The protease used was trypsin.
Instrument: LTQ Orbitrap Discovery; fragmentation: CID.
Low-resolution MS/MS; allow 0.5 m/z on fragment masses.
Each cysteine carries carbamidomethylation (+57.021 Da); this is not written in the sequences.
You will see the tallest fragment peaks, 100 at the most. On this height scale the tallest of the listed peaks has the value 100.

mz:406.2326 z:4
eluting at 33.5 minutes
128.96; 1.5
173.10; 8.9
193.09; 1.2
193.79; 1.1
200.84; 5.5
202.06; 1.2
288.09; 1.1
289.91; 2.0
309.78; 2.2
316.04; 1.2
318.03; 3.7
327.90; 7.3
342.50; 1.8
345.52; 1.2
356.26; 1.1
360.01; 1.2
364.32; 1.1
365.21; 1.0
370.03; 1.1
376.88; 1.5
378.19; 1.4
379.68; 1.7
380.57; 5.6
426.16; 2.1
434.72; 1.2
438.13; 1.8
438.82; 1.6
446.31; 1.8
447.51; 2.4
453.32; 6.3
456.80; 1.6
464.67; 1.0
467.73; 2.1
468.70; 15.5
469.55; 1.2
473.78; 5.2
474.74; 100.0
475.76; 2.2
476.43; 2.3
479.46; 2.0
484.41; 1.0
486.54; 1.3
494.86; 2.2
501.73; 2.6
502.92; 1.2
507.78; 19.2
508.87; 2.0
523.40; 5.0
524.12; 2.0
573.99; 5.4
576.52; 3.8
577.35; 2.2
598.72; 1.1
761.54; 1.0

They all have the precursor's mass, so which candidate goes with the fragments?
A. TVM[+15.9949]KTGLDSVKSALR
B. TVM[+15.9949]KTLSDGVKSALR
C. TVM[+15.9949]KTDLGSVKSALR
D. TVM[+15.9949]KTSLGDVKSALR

The answer is A.

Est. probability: 99%
Fragment assignments: a2 (173.10), b2 (200.84), y7^2 (380.57), y13-H2O^3 or y13-NH3^3 (468.70), y13^3 or b9^2 (474.74), y9^2 (494.86), y14^3 (507.78), y10^2 (523.40)